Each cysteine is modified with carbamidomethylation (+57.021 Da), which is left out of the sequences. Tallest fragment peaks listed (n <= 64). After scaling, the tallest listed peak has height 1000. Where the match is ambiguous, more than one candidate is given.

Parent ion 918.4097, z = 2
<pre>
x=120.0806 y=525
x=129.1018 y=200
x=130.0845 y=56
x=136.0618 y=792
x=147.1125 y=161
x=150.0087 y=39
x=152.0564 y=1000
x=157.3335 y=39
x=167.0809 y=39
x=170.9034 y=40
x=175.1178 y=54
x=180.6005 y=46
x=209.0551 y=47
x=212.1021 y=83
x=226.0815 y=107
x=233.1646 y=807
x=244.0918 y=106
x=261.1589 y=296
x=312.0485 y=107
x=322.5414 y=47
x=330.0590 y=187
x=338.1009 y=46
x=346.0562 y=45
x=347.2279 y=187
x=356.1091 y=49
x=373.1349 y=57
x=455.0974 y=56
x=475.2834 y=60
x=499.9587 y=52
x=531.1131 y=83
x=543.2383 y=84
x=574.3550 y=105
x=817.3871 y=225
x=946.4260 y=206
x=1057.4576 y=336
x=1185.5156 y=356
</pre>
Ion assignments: 120.08 = imm F | 129.10 = y1-H2O | 130.08 = y1-NH3 | 147.11 = y1 | 226.08 = internal-EN-H2O | 233.16 = a2 | 244.09 = internal-EN | 261.16 = b2 | 347.23 = y3 | 373.13 = internal-ENE | 475.28 = y4 | 574.36 = y5 | 817.39 = y6 | 946.43 = y7 | 1057.46 = y8-NH3 | 1185.52 = y9-H2O
Top candidate: FIENEEQEY(ph)VQTVK
Match probability: 0.99
Modifications: phosphorylation on Y9 | Elemental formula: C78H119N18O31P | Error: +1.2 ppm | Bonds covered: 7 of 13 | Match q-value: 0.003 | Organism: Homo sapiens | Precursor neutral mass: 1834.805 Da | Cleavage: one end was not made by the enzyme | Residues the ladder does not order: F1-I2, E3-Q7, T12-V13

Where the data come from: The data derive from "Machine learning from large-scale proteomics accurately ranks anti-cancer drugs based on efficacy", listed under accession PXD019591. Species: Homo sapiens. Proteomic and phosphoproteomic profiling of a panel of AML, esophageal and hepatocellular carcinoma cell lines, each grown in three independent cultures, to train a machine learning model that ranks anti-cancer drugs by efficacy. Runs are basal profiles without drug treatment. Conditions of this sample: material: cancer cell line. Digested with trypsin. The peptides were measured on Q Exactive Plus.